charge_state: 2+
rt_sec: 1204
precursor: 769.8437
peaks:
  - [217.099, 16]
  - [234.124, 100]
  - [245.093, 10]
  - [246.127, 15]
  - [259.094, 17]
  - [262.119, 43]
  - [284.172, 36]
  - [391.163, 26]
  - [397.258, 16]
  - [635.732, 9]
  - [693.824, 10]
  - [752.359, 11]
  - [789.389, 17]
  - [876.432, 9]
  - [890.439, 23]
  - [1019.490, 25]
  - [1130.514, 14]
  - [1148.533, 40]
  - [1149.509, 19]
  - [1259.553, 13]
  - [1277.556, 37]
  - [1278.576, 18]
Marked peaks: 284.172 is y2 +HK | 397.258 is y3 +I | 789.389 is y6 +NYD | 890.439 is y7 +T | 1019.490 is y8 +E | 1148.533 is y9 +E | 1277.556 is y10 +E | 262.119 is b2 +NF | 391.163 is b3 +E | 1130.514 is y9-H2O | 1259.553 is y10-H2O | 245.093 is b2-NH3 | 234.124 is a2 | 259.094 is int(EE)
Ranking:
1. NFEEETNYDIHK	very high, 99%
Molecular formula: C67H95N17O25 | Theoretical neutral mass: 1537.6685 Da | Share of listed intensity explained: 80% | Bond coverage: 7 of 11 | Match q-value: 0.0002 | Precursor neutral mass: 1537.673 Da

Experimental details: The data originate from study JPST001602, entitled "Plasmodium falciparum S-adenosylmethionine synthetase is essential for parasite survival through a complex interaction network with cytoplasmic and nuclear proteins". Conditions of this sample: organism: Plasmodium falciparum; strain: NF54; extract: streptavidin pull-down of biotinylated proteins; method: nanoLC-MS/MS Orbitrap Exploris 480 DDA positive mode. Peptides were generated by digestion with trypsin. The method of fragmentation was HCD.